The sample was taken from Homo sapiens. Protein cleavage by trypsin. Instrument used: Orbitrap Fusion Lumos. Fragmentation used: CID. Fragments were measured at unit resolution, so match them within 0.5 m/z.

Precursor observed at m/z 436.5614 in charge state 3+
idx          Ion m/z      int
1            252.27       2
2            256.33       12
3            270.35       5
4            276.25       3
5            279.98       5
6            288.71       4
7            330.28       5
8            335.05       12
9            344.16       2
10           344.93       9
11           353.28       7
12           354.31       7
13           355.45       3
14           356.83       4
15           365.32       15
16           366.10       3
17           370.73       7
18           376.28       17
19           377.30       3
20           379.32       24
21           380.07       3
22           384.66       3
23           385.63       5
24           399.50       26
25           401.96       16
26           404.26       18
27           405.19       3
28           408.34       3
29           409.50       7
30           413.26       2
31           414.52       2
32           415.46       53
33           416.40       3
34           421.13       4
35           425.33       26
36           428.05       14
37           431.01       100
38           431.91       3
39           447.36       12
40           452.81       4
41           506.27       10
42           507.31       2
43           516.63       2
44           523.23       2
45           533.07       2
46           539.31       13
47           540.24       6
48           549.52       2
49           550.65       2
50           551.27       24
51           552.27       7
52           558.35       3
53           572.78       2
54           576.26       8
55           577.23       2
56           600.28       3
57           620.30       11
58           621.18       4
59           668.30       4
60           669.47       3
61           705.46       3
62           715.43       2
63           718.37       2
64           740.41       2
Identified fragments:
y5(2+)	344.93
b4(2+)	379.32
y6(2+)	401.96
y3	404.26
y3 M+1	405.19
b2	506.27
b2 M+1	507.31
y4	551.27
y4 M+1	552.27
b3	620.30
b3 M+1	621.18
Possible sequences:
  (+229.16)-FENHFQTR 0.98
Mods: a TMT 6/10/11-plex tag on the N-terminus; Elemental formula: C56[13C]4H87N16[15N]O16; Theoretical neutral mass: 1306.6621 Da; Precursor mass error: +0.2 ppm; Share of listed intensity explained: 22%; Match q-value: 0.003; Protein match: DnaJ homolog subfamily B member 9 (DNAJB9, Q9UBS3); Taxon: Homo sapiens; Neutral mass: 1306.662 Da